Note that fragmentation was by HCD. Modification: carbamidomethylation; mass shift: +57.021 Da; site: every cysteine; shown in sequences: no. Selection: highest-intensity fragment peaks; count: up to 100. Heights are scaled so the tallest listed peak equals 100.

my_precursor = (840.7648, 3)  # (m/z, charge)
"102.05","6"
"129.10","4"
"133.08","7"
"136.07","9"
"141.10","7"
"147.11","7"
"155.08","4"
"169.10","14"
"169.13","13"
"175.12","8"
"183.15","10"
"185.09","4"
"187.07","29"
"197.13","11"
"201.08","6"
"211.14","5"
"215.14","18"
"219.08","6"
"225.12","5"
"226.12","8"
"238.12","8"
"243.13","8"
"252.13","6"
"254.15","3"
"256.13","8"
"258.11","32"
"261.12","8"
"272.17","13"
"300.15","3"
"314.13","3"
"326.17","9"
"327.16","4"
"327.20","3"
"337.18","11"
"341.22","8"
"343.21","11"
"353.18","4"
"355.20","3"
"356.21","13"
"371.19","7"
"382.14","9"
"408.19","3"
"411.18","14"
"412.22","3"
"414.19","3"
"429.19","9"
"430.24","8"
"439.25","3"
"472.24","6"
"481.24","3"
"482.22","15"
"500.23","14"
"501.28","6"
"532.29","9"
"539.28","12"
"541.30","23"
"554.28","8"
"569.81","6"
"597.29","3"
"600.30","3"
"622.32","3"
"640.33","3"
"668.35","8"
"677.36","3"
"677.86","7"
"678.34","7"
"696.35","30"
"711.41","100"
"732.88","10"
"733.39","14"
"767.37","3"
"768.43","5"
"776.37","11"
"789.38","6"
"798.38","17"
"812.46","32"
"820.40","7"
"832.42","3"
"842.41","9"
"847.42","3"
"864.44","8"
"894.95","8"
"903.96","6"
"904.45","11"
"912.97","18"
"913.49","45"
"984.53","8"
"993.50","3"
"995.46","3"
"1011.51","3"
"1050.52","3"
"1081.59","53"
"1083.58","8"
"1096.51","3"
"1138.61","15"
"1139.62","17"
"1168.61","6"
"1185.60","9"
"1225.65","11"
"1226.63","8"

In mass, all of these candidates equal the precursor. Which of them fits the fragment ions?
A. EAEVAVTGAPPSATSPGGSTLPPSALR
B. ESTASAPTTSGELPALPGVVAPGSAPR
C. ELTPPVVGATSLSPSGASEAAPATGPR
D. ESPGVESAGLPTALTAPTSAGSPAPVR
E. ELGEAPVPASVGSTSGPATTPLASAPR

E - ELGEAPVPASVGSTSGPATTPLASAPR. A count of matched b and y ions gives 5 for A, 4 for B, 7 for C, 2 for D and 23 for E.

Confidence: secure, 99%
Assignments: y1 at 175.12, y2 at 272.17, y3 at 343.21, y4 at 430.24, y5 at 501.28, y7 at 711.41, y7++ at 356.21, y8 at 812.46, y9 at 913.49, y10 at 984.53, y11 at 1081.59, y11++ at 541.30, y12 at 1138.61, y12++ at 569.81, y13 at 1225.65, y20++ at 912.97, b2 at 243.13, b3 at 300.15, b4 at 429.19, b5 at 500.23, b6 at 597.29, b7 at 696.35, b9 at 864.44, b11 at 1050.52, y11-H2O++ at 532.29, y18-NH3++ at 820.40, y20-H2O++ at 903.96, y20-NH3++ at 904.45, b2-H2O at 225.12, b4-H2O at 411.18, b5-H2O at 482.22, b7-H2O at 678.34, a1 at 102.05, a2 at 215.14, a5 at 472.24, internal AP-CO at 141.10, internal GP at 155.08, internal AP at 169.10, internal PV-CO at 169.13, internal PL-CO at 183.15, internal GE at 187.07, internal PV at 197.13, internal EA at 201.08, internal PL at 211.14, internal GPA at 226.12, internal PAS-H2O at 238.12, internal PAS at 256.13, internal GEA at 258.11, internal GPAT at 327.16, internal VPAS at 355.20, internal LGEA at 371.19, internal PASVG at 412.22, y12 isotope at 1139.62